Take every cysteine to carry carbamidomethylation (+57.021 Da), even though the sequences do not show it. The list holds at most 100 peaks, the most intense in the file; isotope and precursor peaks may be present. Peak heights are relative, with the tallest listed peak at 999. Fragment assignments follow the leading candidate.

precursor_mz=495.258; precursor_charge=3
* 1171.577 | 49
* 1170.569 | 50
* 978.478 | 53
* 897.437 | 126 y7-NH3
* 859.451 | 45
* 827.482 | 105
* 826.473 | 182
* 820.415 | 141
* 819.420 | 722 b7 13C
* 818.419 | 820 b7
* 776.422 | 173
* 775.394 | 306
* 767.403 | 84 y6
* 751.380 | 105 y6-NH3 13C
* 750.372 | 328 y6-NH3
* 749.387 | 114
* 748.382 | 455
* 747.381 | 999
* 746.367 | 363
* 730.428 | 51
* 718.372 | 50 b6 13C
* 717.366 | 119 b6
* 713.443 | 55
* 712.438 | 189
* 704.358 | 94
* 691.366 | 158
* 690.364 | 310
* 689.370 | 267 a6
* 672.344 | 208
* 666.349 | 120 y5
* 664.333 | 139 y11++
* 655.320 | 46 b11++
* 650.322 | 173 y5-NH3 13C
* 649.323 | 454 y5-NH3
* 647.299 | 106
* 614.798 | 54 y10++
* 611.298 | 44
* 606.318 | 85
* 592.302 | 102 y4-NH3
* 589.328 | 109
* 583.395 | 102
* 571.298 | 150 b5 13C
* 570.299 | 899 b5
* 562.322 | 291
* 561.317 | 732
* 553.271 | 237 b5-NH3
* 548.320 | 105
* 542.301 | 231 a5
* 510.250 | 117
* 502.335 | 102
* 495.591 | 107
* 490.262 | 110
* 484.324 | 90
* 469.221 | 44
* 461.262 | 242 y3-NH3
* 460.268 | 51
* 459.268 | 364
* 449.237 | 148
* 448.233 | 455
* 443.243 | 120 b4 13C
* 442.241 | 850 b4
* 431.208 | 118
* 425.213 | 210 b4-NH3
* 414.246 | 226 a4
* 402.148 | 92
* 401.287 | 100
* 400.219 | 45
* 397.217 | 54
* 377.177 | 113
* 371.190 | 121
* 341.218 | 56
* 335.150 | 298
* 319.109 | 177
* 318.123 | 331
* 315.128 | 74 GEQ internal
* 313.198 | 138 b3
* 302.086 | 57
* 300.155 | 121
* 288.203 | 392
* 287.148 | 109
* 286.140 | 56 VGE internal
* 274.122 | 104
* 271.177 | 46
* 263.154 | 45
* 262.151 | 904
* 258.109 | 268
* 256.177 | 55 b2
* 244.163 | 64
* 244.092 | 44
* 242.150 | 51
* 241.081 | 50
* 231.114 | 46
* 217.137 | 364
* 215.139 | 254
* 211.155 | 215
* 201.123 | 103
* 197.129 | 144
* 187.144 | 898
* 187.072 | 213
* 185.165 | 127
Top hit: RVGEQFTGMFRR
Reliability: 99%
Other candidates: none
Formula: C64H102N22O17S
Share of listed intensity explained: 35%
Cleavages seen: 8 of 11
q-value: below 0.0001
Observed mass: 1482.752 Da
Order taken from the database: G8-R11

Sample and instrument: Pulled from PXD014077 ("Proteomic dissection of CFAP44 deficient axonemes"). The sample is from Leishmania mexicana MHOM/GT/2001/U1103. Conditions of this sample: strain: MHOM/GT/2001/U1103 Cas9 T7; material: flagellar skeletons (axonemes) of promastigotes; genotype: parental (Cas9 T7); extract: detergent- and salt-insoluble flagellar skeleton fraction. Peptides were generated by digestion with trypsin. Instrument: Q Exactive (fragmentation by HCD).